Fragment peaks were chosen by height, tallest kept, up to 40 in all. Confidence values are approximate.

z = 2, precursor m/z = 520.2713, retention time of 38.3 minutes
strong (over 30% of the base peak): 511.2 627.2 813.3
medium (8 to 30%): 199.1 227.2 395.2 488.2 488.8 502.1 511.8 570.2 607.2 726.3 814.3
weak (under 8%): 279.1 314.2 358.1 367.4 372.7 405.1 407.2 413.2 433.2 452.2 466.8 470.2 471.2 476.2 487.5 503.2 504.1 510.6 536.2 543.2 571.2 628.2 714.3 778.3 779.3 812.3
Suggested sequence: (pyro)-QALHATM(ox)LR
Confidence: 90%
Also possible: none in contention
PTMs: cyclisation to pyroglutamate on the N-terminus and oxidation on M7
Monoisotopic mass: 1038.5280 Da
Error: -0.0 ppm
Bonds covered: 3 of 8
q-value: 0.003
Protein match: Ribosomal large subunit pseudouridine synthase D (rluD, Q8X9F0)
Taxon: Escherichia coli
Observed mass: 1038.528 Da
Identified fragments:
- b3-17, 279.1
- y6(2+), 372.7
- a4, 405.1
- b4, 433.2
- a5, 476.2
- b5, 504.1
- p-18(2+), 511.2
- y4, 536.2
- y5, 607.2
- y6-18, 726.3

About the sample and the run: Sample species: Escherichia coli. The sample: method: C18 nanoLC, Orbitrap Fusion Lumos, positive mode, DDA CID. Proteins were cut into peptides with trypsin. How were the ions fragmented? By CID. The fragment scans are low resolution (about ±0.5 m/z).